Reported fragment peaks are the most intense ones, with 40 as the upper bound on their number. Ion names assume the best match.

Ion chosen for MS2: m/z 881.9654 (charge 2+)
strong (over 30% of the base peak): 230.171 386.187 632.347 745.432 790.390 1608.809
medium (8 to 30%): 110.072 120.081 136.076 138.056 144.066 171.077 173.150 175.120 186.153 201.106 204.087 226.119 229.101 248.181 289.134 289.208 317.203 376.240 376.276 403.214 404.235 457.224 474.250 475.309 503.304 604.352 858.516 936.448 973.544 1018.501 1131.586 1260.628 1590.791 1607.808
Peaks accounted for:
y_1	175.12
y_3	403.21
y_4	474.25
y_7	790.39
y_9	1018.50
y_10	1131.59
y_11	1260.63
b_1	317.20
b_2	404.24
b_3	503.30
b_4	632.35
b_5	745.43
b_6	858.52
b_7	973.54
y_2-17	289.13
y_3-17	386.19
y_4-17	457.22
a_1	289.21
a_2	376.24
a_3	475.31
a_4	604.35
internal PM-28	201.11
internal PM	229.10
cleaved tag	230.17
Plausible peptides:
- [TMT6plex]-SSVEIIN[Deamidated]STQAPMR: secure
Mods: a TMT 6/10/11-plex tag on the N-terminus and deamidation on N7; Chemical formula: C71[13C]4H128N19[15N]O26S; Share of listed intensity explained: 73%; Bond coverage: 10 of 13; Measured neutral mass: 1761.916 Da; Residues the ladder does not order: S8-Q10, P12-M13

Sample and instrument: Organism of origin: Mus musculus. The sample: strain: C57BL/6J; material: pancreatic islets.